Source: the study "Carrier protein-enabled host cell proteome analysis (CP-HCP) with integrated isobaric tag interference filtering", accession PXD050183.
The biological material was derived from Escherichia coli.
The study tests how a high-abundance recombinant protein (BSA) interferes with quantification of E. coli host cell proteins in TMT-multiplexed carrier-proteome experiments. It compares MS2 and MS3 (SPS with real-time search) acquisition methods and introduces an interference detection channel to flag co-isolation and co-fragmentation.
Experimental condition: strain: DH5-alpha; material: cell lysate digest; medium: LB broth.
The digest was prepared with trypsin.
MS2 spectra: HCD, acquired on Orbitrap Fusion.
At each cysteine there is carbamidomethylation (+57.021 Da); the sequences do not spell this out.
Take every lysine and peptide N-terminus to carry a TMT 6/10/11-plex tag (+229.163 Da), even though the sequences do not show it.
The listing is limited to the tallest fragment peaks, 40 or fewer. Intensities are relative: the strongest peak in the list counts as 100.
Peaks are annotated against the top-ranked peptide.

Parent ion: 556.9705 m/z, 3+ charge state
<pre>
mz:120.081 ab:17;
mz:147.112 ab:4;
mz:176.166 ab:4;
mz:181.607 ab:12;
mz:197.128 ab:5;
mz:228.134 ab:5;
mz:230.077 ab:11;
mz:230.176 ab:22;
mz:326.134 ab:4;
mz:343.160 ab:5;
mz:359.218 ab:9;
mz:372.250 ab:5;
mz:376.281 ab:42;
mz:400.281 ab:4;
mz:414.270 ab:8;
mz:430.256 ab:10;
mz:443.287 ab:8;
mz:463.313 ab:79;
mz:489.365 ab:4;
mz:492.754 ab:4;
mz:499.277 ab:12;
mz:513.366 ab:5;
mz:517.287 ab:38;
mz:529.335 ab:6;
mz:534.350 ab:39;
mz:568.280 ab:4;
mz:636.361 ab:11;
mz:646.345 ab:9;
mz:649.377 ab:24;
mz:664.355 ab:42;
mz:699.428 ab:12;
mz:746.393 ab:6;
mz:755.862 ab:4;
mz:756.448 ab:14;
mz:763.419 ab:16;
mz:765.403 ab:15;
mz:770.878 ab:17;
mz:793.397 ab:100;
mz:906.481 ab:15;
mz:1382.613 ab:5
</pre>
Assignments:
- y1 +K, 376.281
- y2 +S, 463.313
- y3 +A, 534.350
- y4 +D, 649.377
- y5 +N, 763.419
- b1 +E, 359.218
- b2 +A, 430.256
- b3 +S, 517.287
- b4 +F, 664.355
- b5 +E, 793.397
- b6 +L, 906.481
- y5-NH3, 746.393
- b3-H2O, 499.277
- b4-H2O, 646.345
- a4, 636.361
- a5, 765.403
- imm F, 120.081
First choice: EASFELNDASK [0.99]
PTMs: only the fixed ones
Chemical formula: C67[13C]8H119N15[15N]2O25
Calculated monoisotopic mass: 1667.8772 Da
Precursor error: +7.5 ppm
Intensity explained: 74%
Source protein: Nucleotide-binding protein YajQ (yajQ, P0A8E9)
Precursor neutral mass: 1667.890 Da
Specificity: one end was not made by the enzyme